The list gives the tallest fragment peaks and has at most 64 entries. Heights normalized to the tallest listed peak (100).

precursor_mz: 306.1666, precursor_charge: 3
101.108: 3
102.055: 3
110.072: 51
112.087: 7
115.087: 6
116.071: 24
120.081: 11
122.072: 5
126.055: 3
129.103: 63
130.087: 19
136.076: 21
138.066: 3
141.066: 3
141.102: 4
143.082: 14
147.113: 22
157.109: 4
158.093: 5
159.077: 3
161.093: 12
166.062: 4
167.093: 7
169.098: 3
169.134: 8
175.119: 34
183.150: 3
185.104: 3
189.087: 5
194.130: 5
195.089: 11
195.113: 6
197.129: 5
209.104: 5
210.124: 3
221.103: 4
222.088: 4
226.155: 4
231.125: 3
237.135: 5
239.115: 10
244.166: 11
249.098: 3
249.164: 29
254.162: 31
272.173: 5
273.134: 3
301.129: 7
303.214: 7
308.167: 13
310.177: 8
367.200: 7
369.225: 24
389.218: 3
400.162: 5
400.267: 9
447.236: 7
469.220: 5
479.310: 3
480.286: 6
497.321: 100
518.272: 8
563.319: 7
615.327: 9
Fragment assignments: y1 147.113, y2 310.177, y3 447.236, y4 518.272, y5 615.327, y5++ 308.167, y1-H2O 129.103, y1-NH3 130.087, internal PAHY 469.220, Imm-K 101.108, Imm-H 110.072, Imm-Y 136.076
Best candidate: ISTPAHYK
Probability: 99%
Precursor error: -3.8 ppm
Matched intensity: 31%
Cleavages seen: 5 of 7
Species: Neurospora crassa
Observed mass: 915.478 Da
Residues the ladder does not order: I1-T3

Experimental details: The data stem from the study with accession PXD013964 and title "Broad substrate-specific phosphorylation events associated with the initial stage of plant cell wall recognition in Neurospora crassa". The sample was obtained from Neurospora crassa. Sample details: strain: FGSC 2489; genotype: wild type; medium: Vogel's salts, pre-grown on 2% sucrose; treatment: D-galacturonic acid + L-rhamnose; dose: 1 mM each; time: 2 minute. Digestion of the proteins employed trypsin. Mass spectrometer: Q Exactive.